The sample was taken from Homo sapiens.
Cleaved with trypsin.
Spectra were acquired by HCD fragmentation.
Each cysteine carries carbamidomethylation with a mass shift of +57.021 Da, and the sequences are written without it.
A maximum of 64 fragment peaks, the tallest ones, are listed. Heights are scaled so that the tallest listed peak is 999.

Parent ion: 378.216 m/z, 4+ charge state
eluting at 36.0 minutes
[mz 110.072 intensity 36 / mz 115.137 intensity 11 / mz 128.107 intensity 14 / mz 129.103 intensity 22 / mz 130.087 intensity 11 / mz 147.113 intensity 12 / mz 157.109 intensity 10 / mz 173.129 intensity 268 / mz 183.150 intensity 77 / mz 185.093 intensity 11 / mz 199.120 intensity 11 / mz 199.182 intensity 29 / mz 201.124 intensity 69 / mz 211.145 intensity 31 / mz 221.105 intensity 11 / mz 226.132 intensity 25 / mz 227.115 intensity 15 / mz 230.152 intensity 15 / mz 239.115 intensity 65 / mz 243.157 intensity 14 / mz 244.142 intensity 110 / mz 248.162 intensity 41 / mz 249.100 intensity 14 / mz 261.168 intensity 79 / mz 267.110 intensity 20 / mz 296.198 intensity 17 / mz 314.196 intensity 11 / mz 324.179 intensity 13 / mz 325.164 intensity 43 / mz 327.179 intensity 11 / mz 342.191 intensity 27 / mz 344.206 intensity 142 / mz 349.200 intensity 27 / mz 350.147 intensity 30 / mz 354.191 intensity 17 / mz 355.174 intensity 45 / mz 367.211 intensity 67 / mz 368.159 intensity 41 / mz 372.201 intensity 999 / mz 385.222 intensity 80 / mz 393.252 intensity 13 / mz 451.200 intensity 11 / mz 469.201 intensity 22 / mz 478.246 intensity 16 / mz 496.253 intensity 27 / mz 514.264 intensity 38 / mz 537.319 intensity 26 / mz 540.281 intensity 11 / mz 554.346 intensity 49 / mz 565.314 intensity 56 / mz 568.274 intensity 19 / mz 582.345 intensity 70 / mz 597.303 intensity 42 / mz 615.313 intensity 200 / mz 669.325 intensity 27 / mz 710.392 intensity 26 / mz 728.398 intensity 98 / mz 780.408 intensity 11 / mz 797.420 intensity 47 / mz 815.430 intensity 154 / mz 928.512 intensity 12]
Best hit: RSQPLISLTEHTK (confidence 99%)
Modified residues: none
Elemental formula: C65H112N20O21
Explained intensity: 86%
Backbone bonds with an ion: 10 of 12
Source protein: WD repeat-containing protein 76 (WDR76, Q9H967)
Residues: 484-496
Measured neutral mass: 1508.835 Da
Peak annotations: 147.11 y1; 248.16 y2; 385.22 y3; 514.26 y4; 615.31 y5; 728.40 y6; 815.43 y7; 928.51 y8; 244.14 b2; 372.20 b3; 582.35 b5; 129.10 y1-H2O; 130.09 y1-NH3; 230.15 y2-H2O; 367.21 y3-H2O; 496.25 y4-H2O; 597.30 y5-H2O; 710.39 y6-H2O; 797.42 y7-H2O; 226.13 b2-H2O; 227.12 b2-NH3; 354.19 b3-H2O; 355.17 b3-NH3; 565.31 b5-NH3; 344.21 a3; 554.35 a5; 173.13 int(IS-CO); 183.15 int(PL-CO); 201.12 int(IS); 211.15 int(PL); 221.11 int(HT-H2O); 239.12 int(HT); 249.10 int(EH-H2O); 267.11 int(EH); 350.15 int(TEH-H2O); 368.16 int(TEH); 110.07 imm H